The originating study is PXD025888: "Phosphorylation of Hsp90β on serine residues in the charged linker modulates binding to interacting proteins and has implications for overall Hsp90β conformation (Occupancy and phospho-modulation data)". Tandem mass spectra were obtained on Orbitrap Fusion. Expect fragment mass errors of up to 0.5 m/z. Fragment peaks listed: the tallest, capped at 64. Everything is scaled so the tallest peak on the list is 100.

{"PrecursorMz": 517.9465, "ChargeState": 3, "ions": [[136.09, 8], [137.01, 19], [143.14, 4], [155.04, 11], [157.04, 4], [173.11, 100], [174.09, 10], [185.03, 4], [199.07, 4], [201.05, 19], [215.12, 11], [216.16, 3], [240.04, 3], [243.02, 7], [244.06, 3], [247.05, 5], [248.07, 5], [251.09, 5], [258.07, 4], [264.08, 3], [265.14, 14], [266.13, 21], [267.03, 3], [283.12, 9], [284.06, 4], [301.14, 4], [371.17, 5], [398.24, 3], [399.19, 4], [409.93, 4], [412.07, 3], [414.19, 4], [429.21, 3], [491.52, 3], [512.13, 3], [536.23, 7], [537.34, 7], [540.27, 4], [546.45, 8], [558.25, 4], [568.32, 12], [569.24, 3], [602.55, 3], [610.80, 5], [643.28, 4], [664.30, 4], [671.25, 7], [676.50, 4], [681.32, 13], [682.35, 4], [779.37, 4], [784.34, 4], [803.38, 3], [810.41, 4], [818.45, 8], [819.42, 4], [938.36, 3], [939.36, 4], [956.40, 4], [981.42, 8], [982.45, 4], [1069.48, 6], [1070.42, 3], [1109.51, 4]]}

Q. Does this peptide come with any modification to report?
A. Yes. Present: a heavy SILAC label on K13.

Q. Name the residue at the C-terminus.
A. K = lysine.

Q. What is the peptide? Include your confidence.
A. SLLEQYHLGLDQK(+8) [very high]

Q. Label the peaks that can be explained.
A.
- y1, 155.04
- y2, 283.12
- y3, 398.24
- y5, 568.32
- y6, 681.32
- y7, 818.45
- y8, 981.42
- y9, 1109.51
- y11^2, 676.50
- b2, 201.05
- y1-18, 137.01
- y2-18, 265.14
- y2-17, 266.13
- y6-17, 664.30
- a2, 173.11
- imm(Y), 136.09
- y5 iso1, 569.24
- y6 iso1, 682.35
- y7 iso1, 819.42
- y8 iso1, 982.45

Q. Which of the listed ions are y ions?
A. y1, y2, y3, y5, y6, y7, y8, y9 and y11.

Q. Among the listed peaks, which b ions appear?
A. b2.

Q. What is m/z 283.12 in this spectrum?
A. It is y2 at m/z 283.12: the last 2 residues (QK), charge 1+.

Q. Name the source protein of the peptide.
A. Beta-glucuronidase (GUSB, P08236), residues 564 to 576.